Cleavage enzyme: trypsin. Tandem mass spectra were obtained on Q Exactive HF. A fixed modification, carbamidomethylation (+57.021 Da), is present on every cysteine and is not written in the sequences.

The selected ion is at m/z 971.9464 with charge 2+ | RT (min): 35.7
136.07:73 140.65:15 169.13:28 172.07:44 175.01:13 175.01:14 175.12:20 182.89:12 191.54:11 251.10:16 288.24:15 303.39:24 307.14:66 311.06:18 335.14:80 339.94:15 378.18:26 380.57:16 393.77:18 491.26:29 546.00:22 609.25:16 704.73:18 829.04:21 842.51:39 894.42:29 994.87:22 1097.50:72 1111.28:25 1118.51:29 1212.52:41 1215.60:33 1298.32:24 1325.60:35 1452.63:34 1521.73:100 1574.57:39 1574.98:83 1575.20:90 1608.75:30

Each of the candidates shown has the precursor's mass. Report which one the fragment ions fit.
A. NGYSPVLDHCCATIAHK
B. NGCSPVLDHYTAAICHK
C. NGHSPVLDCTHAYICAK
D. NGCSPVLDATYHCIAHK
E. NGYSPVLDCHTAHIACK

E, NGYSPVLDCHTAHIACK. Matching b and y ions: 7 for A, 1 for B, 4 for C, 1 for D and 11 for E.

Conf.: secure, 99%
Peak annotations: 307.14 = y2, 378.18 = y3, 491.26 = y4, 1097.50 = y9, 1212.52 = y10, 1325.60 = y11, 1521.73 = y13, 1608.75 = y14, 172.07 = b2, 335.14 = b3, 1452.63 = b13, 251.10 = int YS, 136.07 = Imm-Y